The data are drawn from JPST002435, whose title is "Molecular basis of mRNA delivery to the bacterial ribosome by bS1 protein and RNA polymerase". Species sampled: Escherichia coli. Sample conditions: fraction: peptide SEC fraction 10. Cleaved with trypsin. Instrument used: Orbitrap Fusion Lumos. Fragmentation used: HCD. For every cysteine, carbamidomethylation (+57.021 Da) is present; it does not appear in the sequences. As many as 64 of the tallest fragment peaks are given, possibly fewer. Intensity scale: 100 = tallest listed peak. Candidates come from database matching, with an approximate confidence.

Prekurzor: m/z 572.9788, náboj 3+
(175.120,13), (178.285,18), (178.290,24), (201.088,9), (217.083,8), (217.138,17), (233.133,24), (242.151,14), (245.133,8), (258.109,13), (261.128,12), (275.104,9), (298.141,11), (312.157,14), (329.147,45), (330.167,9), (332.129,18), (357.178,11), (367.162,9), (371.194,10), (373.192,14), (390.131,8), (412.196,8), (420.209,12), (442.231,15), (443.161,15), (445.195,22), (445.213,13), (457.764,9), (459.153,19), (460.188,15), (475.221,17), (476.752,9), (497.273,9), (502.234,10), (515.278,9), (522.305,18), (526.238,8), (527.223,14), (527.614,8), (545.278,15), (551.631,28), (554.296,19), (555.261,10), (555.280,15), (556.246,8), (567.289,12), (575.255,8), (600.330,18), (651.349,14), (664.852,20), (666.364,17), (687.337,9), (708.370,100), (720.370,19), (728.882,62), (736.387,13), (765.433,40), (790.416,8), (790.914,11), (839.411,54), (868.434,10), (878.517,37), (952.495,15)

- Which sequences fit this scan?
  GKYVAFVLMGESFLR
Confidence: secure, 99%
Not ruled out: none in contention

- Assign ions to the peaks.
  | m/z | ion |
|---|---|
| 708.37 | y6 |
| 839.41 | y7 |
| 765.43 | b7 |
| 878.52 | b8 |
| 522.31 | y4 |
| 666.36 | b6 |
| 952.50 | y8 |
| 651.35 | y5 |
| 175.12 | y1 |
| 420.21 | y7(2+) |
| 476.75 | y8(2+) |

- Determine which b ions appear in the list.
  b6, b7 and b8.

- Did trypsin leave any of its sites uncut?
  1, C-terminal to K2.

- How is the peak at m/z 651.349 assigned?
  m/z 651.349 is assigned as y5, that is, the last 5 residues (ESFLR), charge 1+.